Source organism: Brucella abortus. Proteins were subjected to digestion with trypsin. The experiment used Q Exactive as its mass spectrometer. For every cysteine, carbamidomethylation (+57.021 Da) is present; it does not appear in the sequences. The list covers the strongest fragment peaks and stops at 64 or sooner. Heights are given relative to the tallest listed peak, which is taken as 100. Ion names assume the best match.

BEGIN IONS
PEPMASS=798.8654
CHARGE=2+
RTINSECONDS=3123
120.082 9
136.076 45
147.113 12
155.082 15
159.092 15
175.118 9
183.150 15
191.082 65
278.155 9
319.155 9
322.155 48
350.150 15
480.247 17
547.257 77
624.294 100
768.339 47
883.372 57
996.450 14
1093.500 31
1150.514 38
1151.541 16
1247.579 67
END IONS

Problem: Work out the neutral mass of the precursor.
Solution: That works out to 1595.716 Da: (m/z − 1.00728) × 2.

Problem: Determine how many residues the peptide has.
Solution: The peptide has 14 residues.

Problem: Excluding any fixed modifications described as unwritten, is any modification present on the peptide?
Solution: No, nothing to report.

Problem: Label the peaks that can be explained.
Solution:
immonium Y: 136.08
y1: 147.11
int PG: 155.08
immonium W: 159.09
y2: 278.16
a2: 322.16
b2: 350.15
int PGPID: 480.25
y10++: 547.26
y12++: 624.29
y7: 768.34
y8: 883.37
y9: 996.45
y10: 1093.50
y11: 1150.51
y12: 1247.58

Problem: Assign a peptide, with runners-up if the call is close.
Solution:
#1 YWPGPIDCSAATMK | very high

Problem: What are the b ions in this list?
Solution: b2.

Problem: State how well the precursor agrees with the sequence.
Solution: Calculated m/z 798.8629 implies an error of +3.1 ppm.

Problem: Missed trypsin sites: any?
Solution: Missed cleavages: none.

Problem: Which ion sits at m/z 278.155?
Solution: The peak at m/z 278.155 is assigned to y2, which represents the last 2 residues (MK), charge 1+.